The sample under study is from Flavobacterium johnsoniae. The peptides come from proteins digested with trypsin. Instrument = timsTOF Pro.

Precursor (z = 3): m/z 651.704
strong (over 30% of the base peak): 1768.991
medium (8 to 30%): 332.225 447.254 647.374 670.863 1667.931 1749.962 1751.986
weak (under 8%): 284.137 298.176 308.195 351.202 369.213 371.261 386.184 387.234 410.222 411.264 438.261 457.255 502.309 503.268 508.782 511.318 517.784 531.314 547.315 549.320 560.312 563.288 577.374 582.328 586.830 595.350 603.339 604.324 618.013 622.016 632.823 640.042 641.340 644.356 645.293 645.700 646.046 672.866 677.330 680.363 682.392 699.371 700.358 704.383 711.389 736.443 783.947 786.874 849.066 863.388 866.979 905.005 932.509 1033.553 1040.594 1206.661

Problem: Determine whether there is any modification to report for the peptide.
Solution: Yes. What should be reported: deamidation on N16.

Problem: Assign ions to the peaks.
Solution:
| m/z | ion |
|---|---|
| 332.225 | y(3) +GKK |
| 447.254 | y(4) +N(deam) |
| 647.374 | y(6) +TV |
| 932.509 | y(9) +GEV |
| 1033.553 | y(10) +T |
| 670.863 | y(13)++ +HGL |
| 783.947 | y(15)++ +IL |
| 1667.931 | y(16) +T |
| 1768.991 | y(17) +T |
| 704.383 | b(14)++ |
| 1751.986 | y(17)-NH3 |
| 369.213 | b(4)-H2O |
| 502.309 | b(10)-H2O++ |
| 645.700 | p-H2O+++ |

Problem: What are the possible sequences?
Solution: AITTILHGLTGEVTVN(deam)GKK, strong

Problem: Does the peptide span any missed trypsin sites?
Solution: The count is 1, after K18.

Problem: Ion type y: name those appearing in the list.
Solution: y3, y4, y6, y9, y10, y13, y15, y16 and y17.